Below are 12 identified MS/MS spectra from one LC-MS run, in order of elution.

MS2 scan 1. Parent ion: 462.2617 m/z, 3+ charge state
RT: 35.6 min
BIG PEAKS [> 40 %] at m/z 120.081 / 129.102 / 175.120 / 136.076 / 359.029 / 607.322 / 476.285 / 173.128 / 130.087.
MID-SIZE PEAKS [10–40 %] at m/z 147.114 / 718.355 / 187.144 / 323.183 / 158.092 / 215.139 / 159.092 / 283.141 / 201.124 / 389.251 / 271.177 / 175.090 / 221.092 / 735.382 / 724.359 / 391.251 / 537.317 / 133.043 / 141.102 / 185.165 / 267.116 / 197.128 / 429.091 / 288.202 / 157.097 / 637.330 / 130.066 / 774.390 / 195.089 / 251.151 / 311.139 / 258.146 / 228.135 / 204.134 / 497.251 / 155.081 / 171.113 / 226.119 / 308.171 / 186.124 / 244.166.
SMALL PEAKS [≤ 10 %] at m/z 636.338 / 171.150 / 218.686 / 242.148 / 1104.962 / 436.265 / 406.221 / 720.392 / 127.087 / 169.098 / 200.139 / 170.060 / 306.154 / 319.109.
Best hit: KGHLTLQMSTLR - secure
Modified residues: none; Precursor error: -1.7 ppm; From protein: Phenylalanine--tRNA ligase alpha subunit (pheS, B4ETL0)
Identified fragments: 158.092 (y1-NH3); 169.098 (b2-NH3); 175.120 (y1); 186.124 (b2); 271.177 (y2-NH3); 288.202 (y2); 306.154 (b3-NH3); 308.171 (GHL internal); 323.183 (b3); 389.251 (y3); 436.265 (b4); 476.285 (y4); 537.317 (b5); 607.322 (y5); 718.355 (y6-NH3); 735.382 (y6)

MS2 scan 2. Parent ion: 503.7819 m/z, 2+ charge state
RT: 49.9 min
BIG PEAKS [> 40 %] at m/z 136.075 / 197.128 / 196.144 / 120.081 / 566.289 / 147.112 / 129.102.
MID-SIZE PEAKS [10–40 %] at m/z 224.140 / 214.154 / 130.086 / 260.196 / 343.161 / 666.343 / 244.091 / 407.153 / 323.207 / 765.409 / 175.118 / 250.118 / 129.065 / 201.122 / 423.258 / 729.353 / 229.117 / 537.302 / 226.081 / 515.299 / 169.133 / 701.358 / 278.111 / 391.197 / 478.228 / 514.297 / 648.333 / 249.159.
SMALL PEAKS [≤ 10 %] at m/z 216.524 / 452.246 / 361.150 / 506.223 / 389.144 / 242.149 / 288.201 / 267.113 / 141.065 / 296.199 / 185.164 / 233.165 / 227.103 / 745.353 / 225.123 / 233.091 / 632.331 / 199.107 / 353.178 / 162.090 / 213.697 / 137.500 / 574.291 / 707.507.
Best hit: QLVENYLK - secure
Modified residues: none; Precursor error: -0.2 ppm; From protein: DUF469 domain-containing protein (PMI0328, B4EUR0)
Identified fragments: 129.102 (y1-H2O); 130.086 (y1-NH3); 136.075 (Imm-Y); 147.112 (y1); 201.122 (VE-CO internal); 214.154 (a2); 224.140 (b2-H2O); 225.123 (b2-NH3); 226.081 (EN-H2O internal); 229.117 (VE internal); 242.149 (b2); 244.091 (EN internal); 250.118 (NY-CO internal); 260.196 (y2); 278.111 (NY internal); 323.207 (b3-H2O); 343.161 (VEN internal); 389.144 (ENY-H2O internal); 391.197 (NYL internal); 407.153 (ENY internal); 423.258 (y3); 452.246 (b4-H2O); 506.223 (VENY internal); 537.302 (y4); 566.289 (b5-H2O); 648.333 (y5-H2O); 666.343 (y5); 729.353 (b6-H2O); 765.409 (y6)

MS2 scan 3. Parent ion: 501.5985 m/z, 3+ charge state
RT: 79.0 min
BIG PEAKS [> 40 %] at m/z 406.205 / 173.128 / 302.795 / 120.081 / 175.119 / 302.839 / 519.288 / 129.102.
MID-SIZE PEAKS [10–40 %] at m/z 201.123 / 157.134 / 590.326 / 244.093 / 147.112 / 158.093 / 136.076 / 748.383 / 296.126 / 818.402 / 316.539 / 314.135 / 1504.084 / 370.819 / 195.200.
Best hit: SIQPSELSAALGSSR - probable
Modified residues: none; Precursor error: +0.0 ppm; From protein: MarR-family transcriptional regulator (emrR, B4EUY8)
Identified fragments: 158.093 (y1-NH3); 173.128 (a2); 175.119 (y1); 201.123 (b2); 296.126 (PSE-H2O internal); 314.135 (PSE internal); 406.205 (y4); 519.288 (y5); 590.326 (y6)

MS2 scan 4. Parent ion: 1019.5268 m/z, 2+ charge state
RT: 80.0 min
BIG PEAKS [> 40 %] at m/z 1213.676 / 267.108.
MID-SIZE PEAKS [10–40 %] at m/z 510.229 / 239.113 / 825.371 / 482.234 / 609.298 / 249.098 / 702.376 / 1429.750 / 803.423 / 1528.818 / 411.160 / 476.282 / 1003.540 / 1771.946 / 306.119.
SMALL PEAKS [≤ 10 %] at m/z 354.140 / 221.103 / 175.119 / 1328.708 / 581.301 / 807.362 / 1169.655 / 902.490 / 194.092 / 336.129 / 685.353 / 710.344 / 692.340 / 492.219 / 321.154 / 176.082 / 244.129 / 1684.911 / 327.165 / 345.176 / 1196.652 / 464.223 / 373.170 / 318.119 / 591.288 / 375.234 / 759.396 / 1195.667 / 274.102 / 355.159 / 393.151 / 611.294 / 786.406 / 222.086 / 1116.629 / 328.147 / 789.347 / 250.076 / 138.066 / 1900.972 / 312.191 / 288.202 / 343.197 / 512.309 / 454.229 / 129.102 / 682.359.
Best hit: HESGVVTDPITVTPETSLR - secure
Modified residues: none; Precursor error: +0.6 ppm; From protein: Inosine-5'-monophosphate dehydrogenase (guaB, B4EY60)
Identified fragments: 175.119 (y1); 239.113 (a2); 244.129 (SGV internal); 249.098 (b2-H2O); 267.108 (b2); 274.102 (ESG internal); 288.202 (y2); 312.191 (PIT internal); 328.147 (TPE internal); 336.129 (b3-H2O); 343.197 (SGVV internal); 354.140 (b3); 373.170 (ESGV internal); 375.234 (y3); 393.151 (b4-H2O); 411.160 (b4); 476.282 (y4); 482.234 (a5); 492.219 (b5-H2O); 510.229 (b5); 512.309 (PITVT internal); 581.301 (a6); 591.288 (b6-H2O); 609.298 (b6); 685.353 (y6-NH3); 692.340 (b7-H2O); 702.376 (y6); 710.344 (b7); 803.423 (y7); 807.362 (b8-H2O); 825.371 (b8); 902.490 (y8); 1003.540 (y9); 1116.629 (y10); 1195.667 (y11-H2O); 1196.652 (y11-NH3); 1213.676 (y11); 1328.708 (y12); 1429.750 (y13); 1528.818 (y14); 1684.911 (y16); 1771.946 (y17); 1900.972 (y18)

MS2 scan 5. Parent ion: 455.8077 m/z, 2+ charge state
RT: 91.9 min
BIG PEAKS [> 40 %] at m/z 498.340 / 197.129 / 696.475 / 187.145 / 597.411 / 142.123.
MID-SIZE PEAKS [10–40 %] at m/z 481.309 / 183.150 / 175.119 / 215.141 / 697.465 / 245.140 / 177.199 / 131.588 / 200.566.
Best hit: ITVVPILR - secure
Modified residues: none; Precursor error: -0.3 ppm; From protein: Uracil phosphoribosyltransferase (upp, B4EY88)
Identified fragments: 175.119 (y1); 187.145 (a2); 197.129 (b2-H2O); 215.141 (b2); 481.309 (y4-NH3); 498.340 (y4); 597.411 (y5); 696.475 (y6)

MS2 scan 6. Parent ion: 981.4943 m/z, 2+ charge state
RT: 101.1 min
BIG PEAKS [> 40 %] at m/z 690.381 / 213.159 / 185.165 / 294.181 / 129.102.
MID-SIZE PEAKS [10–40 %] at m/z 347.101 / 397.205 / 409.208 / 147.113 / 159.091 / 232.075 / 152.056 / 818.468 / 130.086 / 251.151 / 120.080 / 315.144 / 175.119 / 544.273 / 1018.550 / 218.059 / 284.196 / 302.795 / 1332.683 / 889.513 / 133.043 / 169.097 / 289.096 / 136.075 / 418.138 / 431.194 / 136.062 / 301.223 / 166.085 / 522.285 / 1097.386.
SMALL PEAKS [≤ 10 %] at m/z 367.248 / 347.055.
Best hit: VLAC(+57.02)GEWQEAKPALDFK - secure
Modified residues: carbamidomethylation on C4; Precursor error: +1.2 ppm; From protein: Bifunctional purine biosynthesis protein PurH (purH, B4EYT2)
Identified fragments: 120.080 (Imm-F); 129.102 (y1-H2O); 130.086 (y1-NH3); 133.043 (Imm-C(cam)); 147.113 (y1); 159.091 (Imm-W); 169.097 (PA internal); 185.165 (a2); 213.159 (b2); 218.059 (C(+57.02)G internal); 232.075 (AC(+57.02) internal); 284.196 (b3); 289.096 (AC(+57.02)G internal); 294.181 (y2); 315.144 (WQ internal); 347.101 (C(+57.02)GE internal); 397.205 (PALD internal); 409.208 (y3); 418.138 (AC(+57.02)GE internal); 544.273 (PALDF internal); 690.381 (y6); 818.468 (y7); 889.513 (y8); 1018.550 (y9); 1332.683 (y11)

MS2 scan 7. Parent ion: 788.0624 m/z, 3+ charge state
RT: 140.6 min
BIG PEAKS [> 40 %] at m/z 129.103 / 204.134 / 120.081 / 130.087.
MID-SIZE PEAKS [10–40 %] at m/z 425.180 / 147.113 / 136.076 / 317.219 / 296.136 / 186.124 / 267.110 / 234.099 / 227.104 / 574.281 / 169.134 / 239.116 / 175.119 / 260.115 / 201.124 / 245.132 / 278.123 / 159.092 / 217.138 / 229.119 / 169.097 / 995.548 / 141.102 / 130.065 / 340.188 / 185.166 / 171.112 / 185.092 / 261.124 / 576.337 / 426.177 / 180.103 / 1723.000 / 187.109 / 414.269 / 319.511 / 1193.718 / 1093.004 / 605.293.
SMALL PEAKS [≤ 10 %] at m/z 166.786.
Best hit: GTHEYC(+57.02)DVLDRVDIITGTLGK - probable
Modified residues: carbamidomethylation on C6; Precursor error: +0.8 ppm; From protein: 2-amino-3-ketobutyrate coenzyme A ligase (kbl, B4F133)
Identified fragments: 129.103 (y1-H2O); 130.087 (y1-NH3); 136.076 (Imm-Y); 147.113 (y1); 186.124 (y2-H2O); 187.109 (y2-NH3); 201.124 (y4-NH3++); 204.134 (y2); 278.123 (b3-H2O); 296.136 (b3); 317.219 (y3); 425.180 (b4); 576.337 (y6)

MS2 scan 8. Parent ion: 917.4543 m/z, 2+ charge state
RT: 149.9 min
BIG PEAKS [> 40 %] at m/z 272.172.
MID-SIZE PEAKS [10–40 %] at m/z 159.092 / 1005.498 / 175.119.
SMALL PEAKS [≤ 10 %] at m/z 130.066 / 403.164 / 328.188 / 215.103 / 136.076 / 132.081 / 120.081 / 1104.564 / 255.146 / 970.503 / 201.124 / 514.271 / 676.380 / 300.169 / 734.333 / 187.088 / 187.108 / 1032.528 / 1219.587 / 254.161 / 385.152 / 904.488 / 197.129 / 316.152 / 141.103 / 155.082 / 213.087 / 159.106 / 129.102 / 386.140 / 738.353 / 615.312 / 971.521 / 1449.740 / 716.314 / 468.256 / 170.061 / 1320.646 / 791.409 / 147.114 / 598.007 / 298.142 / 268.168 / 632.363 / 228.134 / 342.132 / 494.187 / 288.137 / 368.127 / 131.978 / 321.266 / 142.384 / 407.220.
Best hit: VDIWTDVPGIYSTDPR - secure
Modified residues: none; Precursor error: -0.2 ppm; From protein: Aspartokinase (lysC, B4EYR9)
Identified fragments: 136.076 (Imm-Y); 155.082 (PG internal); 159.092 (Imm-W); 175.119 (y1); 187.108 (a2); 197.129 (VP internal); 213.087 (DP internal); 215.103 (b2); 254.161 (y2-H2O); 255.146 (y2-NH3); 268.168 (PGI internal); 272.172 (y2); 288.137 (WT internal); 298.142 (TDV-H2O internal); 300.169 (IW internal); 316.152 (TDV internal); 328.188 (b3); 385.152 (WTD-H2O internal); 403.164 (WTD internal); 514.271 (b4); 615.312 (b5); 738.353 (y6); 1005.498 (y9); 1104.564 (y10); 1219.587 (y11); 1320.646 (y12)

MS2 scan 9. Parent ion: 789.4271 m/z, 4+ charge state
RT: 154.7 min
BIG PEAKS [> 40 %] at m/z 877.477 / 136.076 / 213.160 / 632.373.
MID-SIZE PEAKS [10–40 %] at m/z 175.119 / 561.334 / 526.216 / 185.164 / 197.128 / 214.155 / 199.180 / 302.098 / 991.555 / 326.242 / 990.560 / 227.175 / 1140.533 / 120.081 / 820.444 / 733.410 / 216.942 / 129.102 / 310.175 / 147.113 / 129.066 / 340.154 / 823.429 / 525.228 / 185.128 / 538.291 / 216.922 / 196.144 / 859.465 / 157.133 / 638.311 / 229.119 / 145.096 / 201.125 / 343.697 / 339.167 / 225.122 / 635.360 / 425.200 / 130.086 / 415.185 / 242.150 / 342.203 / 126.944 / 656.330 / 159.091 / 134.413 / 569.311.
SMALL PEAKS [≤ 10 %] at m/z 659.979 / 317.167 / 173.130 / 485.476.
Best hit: QIDADLIAIASHRPNVSSYLLGSTASSIVR - probable
Modified residues: none; Precursor error: +0.3 ppm; From protein: Universal stress protein (PMI1954, B4F0H2)
Identified fragments: 136.076 (Imm-Y); 157.133 (IA-CO internal); 173.130 (SI-CO internal); 175.119 (y1); 185.128 (IA internal); 185.164 (IV-CO internal); 199.180 (LI-CO internal); 201.125 (SI internal); 213.160 (IV internal); 214.155 (a2); 225.122 (b2-NH3); 227.175 (LI internal); 229.119 (ID internal); 242.150 (b2); 302.098 (DAD internal); 339.167 (b3-H2O); 340.154 (b3-NH3); 342.203 (DLI internal); 415.185 (IDAD internal); 525.228 (b5-H2O); 526.216 (b5-NH3); 561.334 (y5); 632.373 (y6); 638.311 (b6-H2O); 656.330 (b6); 733.410 (y7); 820.444 (y8); 823.429 (b8-NH3); 859.465 (y9-H2O); 877.477 (y9); 990.560 (y10); 991.555 (y10 iso1)

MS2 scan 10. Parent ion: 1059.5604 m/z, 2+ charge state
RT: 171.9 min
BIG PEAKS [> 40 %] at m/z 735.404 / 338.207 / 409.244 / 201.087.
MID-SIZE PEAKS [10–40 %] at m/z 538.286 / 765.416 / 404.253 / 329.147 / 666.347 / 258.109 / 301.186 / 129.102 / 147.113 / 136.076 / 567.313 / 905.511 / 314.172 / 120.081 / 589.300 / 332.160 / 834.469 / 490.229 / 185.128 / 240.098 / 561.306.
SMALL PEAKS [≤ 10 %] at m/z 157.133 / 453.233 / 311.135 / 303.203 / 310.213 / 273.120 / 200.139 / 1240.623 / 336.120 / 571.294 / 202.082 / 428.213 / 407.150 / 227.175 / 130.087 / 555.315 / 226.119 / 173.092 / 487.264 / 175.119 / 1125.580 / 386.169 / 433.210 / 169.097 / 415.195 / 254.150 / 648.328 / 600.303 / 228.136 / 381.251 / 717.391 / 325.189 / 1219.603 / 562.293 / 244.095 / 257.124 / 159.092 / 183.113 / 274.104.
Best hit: (-17.03)-QLLAEQVLDGYAVPAYTGVK - secure
Modified residues: cyclisation to pyroglutamate on the N-terminus; Precursor error: +0.8 ppm; From protein: Nickel/di-oligopepetide ABC transporter, substrate-binding protein (yntA, B4EXB5)
Identified fragments: 129.102 (y1-H2O); 130.087 (y1-NH3); 136.076 (Imm-Y); 147.113 (y1); 157.133 (LA-CO internal); 169.097 (PA internal); 173.092 (AE-CO internal); 185.128 (LA internal); 200.139 (QV-CO internal); 201.087 (AE internal); 227.175 (LL internal); 228.136 (QV internal); 240.098 (EQ-H2O internal); 258.109 (EQ internal); 303.203 (y3); 310.213 (a3); 311.135 (AEQ-H2O internal); 314.172 (LAE internal); 329.147 (AEQ internal); 332.160 (PAY internal); 336.120 (DGY internal); 338.207 (b3); 381.251 (a4); 404.253 (y4); 409.244 (b4); 428.213 (AEQV internal); 433.210 (PAYT internal); 490.229 (PAYTG internal); 538.286 (b5); 567.313 (y5); 589.300 (PAYTGV internal); 648.328 (b6-H2O); 666.347 (b6); 717.391 (y7-H2O); 735.404 (y7); 765.416 (b7); 834.469 (y8); 905.511 (y9); 1125.580 (y11); 1240.623 (y12)

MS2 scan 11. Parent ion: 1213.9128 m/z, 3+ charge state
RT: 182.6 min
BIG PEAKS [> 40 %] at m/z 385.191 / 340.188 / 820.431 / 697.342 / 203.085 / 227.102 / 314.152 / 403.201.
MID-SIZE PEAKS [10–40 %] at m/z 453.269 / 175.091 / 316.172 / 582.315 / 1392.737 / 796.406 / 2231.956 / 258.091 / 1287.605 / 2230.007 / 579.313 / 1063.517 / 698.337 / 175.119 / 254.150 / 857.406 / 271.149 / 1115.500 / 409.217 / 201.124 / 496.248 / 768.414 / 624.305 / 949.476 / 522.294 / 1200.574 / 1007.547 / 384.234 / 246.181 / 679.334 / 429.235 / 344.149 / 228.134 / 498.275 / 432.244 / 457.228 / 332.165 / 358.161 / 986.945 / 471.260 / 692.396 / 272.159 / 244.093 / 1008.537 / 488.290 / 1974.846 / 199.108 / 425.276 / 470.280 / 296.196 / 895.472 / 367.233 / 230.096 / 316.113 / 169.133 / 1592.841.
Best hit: MALSLPELLEDVVPC(+57.02)PNSNC(+57.02)ISHNEPVQSSFR - probable
Modified residues: carbamidomethylation on C15 and carbamidomethylation on C20; Precursor error: -0.0 ppm; From protein: Aspartate carbamoyltransferase regulatory chain (pyrI, B4F2M1)
Identified fragments: 175.091 (a2); 175.119 (y1); 203.085 (b2); 254.150 (ALS-H2O internal); 272.159 (ALS internal); 296.196 (VVP internal); 316.172 (b3); 340.188 (LPE internal); 358.161 (LED internal); 385.191 (b4-H2O); 403.201 (b4); 409.217 (y3); 453.269 (LPEL internal); 457.228 (LEDV internal); 496.248 (y4); 498.275 (b5-H2O); 582.315 (PELLE internal); 624.305 (y5); 697.342 (PELLED internal); 820.431 (y7); 949.476 (y8); 986.945 (y17++); 1063.517 (y9); 1115.500 (y19++); 1200.574 (y10); 1287.605 (y11); 1392.737 (b13-H2O); 2230.007 (y19)
Likely co-fragmented peptide: LNEGEEYTVGQSISVEIFADVK (2+, m/z 1214.10): 228.134 (b2); 246.181 (y2); 432.244 (y4); 579.313 (y5); 692.396 (y6); 1007.547 (y9)

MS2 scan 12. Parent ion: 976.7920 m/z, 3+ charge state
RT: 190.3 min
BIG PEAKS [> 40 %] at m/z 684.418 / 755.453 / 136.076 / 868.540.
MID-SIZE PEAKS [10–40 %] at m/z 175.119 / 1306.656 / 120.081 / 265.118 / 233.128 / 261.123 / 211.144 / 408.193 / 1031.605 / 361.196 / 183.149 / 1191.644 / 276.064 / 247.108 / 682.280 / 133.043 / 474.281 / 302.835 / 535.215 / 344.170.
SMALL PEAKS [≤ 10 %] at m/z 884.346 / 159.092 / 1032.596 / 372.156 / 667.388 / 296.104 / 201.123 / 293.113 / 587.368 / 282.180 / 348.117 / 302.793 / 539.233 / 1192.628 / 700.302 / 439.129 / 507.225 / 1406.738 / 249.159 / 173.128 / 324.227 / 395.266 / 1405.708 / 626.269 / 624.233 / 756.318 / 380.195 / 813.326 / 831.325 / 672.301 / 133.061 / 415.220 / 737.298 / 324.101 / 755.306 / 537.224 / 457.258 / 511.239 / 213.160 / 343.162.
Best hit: EYPYFMSEEFSLVDC(+57.02)YLAPLLWR - secure
Modified residues: carbamidomethylation on C15; Precursor error: -0.3 ppm; From protein: Stringent starvation protein A (sspA, B4EXM1)
Identified fragments: 120.081 (Imm-F); 133.043 (Imm-C(cam)); 136.076 (Imm-Y); 159.092 (Imm-W); 173.128 (SL-CO internal); 175.119 (y1); 183.149 (PL-CO internal); 201.123 (SL internal); 211.144 (PL internal); 213.160 (LV internal); 233.128 (YP-CO internal); 261.123 (YP internal); 265.118 (a2); 276.064 (DC(+57.02) internal); 282.180 (LAP internal); 293.113 (b2); 296.104 (C(+57.02)Y-CO internal); 324.101 (C(+57.02)Y internal); 324.227 (PLL internal); 344.170 (y2-NH3); 361.196 (y2); 372.156 (b3-H2O); 395.266 (LAPL internal); 408.193 (PYF internal); 415.220 (SLVD internal); 439.129 (DC(+57.02)Y internal); 457.258 (y3-NH3); 474.281 (y3); 535.215 (b4-H2O); 539.233 (PYFM internal); 587.368 (y4); 667.388 (y5-NH3); 672.301 (a5); 682.280 (b5-H2O); 684.418 (y5); 700.302 (b5); 755.306 (PYFMSE internal); 755.453 (y6); 813.326 (b6-H2O); 831.325 (b6); 868.540 (y7); 1031.605 (y8); 1191.644 (y9); 1306.656 (y10); 1405.708 (y11)

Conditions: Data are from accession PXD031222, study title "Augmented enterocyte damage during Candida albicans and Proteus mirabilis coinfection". The study covers Candida albicans and Proteus mirabilis HI4320. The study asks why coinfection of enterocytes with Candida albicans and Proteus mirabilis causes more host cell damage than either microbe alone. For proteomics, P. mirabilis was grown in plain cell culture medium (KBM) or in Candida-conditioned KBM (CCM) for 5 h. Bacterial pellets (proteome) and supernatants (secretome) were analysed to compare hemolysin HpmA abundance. Pellets were bead-beaten in SDS lysis buffer; supernatants were concentrated on C4 SPE. Proteins were reduced, alkylated, acetone-precipitated and digested with trypsin/LysC. Nano-LC on a 50 cm C18 column, positive ESI, Q Exactive HF data-dependent Top15 HCD, label-free. Sample conditions: strain: HI4320; medium: KBM cell culture medium; treatment: none (unconditioned medium); time: 5 h. The proteins underwent trypsin digestion. Note that the instrument was Q Exactive HF.